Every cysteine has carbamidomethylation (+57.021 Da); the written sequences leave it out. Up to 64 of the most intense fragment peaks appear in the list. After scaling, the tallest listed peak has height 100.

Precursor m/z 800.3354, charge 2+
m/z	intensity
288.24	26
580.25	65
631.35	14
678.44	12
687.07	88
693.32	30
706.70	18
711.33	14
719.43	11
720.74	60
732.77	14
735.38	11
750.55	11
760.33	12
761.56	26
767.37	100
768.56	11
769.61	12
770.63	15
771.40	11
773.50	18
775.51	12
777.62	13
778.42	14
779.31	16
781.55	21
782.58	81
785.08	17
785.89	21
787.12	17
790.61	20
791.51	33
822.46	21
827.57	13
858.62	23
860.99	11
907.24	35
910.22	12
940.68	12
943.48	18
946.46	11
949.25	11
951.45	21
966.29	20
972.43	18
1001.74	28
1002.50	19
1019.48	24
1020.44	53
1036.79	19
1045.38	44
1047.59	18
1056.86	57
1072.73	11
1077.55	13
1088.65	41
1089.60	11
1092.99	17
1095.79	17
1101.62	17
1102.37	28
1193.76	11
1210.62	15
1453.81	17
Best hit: (-nh3)-CFVDGSEEIGNDFK (prob. 0.99)
Chemical formula: C69H98N16O26S
Calculated monoisotopic mass: 1598.6559 Da
Precursor mass error: +0.2 ppm
Explained intensity: 20%
From protein: Coxsackievirus and adenovirus receptor homolog (Cxadr, P97792)
Protein's organism: Mus musculus
Neutral mass: 1598.656 Da
Assignments:
288.24	26	none
580.25	65	y(5)
631.35	14	none
678.44	12	none
687.07	88	none
693.32	30	y(6)
706.70	18	none
711.33	14	none
719.43	11	none
720.74	60	none
732.77	14	none
735.38	11	none
750.55	11	none
760.33	12	b(7)-H2O
761.56	26	none
767.37	100	none
768.56	11	none
769.61	12	none
770.63	15	none
771.40	11	none
773.50	18	none
775.51	12	none
777.62	13	none
778.42	14	b(7)
779.31	16	none
781.55	21	none
782.58	81	none
785.08	17	none
785.89	21	none
787.12	17	none
790.61	20	none
791.51	33	precursor-H2O++
822.46	21	y(7)
827.57	13	none
858.62	23	none
860.99	11	none
907.24	35	b(8)
910.22	12	none
940.68	12	none
943.48	18	none
946.46	11	none
949.25	11	none
951.45	21	y(8)
966.29	20	none
972.43	18	none
1001.74	28	none
1002.50	19	none
1019.48	24	none
1020.44	53	b(9)
1036.79	19	none
1045.38	44	none
1047.59	18	none
1056.86	57	none
1072.73	11	none
1077.55	13	b(10) or y(10)-H2O
1088.65	41	none
1089.60	11	none
1092.99	17	none
1095.79	17	none
1101.62	17	none
1102.37	28	none
1193.76	11	none
1210.62	15	y(11)
1453.81	17	none

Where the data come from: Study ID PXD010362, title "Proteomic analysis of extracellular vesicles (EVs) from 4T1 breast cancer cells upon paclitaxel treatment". organism=Mus musculus. MS used: LTQ Orbitrap Elite. Fragment masses are of low resolution, good to about 0.5 m/z.